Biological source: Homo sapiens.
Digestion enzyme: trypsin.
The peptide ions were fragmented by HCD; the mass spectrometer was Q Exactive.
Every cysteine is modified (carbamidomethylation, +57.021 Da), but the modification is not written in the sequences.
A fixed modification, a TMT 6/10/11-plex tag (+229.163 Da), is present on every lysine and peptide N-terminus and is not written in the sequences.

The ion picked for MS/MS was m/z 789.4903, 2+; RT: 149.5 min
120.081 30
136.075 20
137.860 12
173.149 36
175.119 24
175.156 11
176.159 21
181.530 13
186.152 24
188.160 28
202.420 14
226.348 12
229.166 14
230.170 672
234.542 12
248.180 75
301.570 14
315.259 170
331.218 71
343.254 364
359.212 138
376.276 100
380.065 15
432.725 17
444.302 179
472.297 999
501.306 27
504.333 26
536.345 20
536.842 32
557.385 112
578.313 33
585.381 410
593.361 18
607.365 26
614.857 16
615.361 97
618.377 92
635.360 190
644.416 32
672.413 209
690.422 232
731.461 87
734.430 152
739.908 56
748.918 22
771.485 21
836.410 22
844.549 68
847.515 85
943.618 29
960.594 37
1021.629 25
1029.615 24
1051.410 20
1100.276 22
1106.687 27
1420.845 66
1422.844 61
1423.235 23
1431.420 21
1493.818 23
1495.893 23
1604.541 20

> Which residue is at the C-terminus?
K (lysine).

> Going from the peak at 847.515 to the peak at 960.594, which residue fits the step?
The step is 113.079; leucine or isoleucine (L/I) has residue mass 113.084 and matches it.

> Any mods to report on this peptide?
Nope.

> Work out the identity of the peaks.
- 472.297: b2
- 230.170: intact tag
- 635.360: b3
- 444.302: a2
- 734.430: b4
- 359.212: b1
- 376.276: y1
- 618.377: y3
- 731.461: y4
- 847.515: b5
- 331.218: a1
- 844.549: y5
- 960.594: b6
- 943.618: y6
- 1106.687: y7
- 607.365: a3
- 504.333: y2
- 136.075: imm(Y)

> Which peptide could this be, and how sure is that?
ELYVILNQK, near certain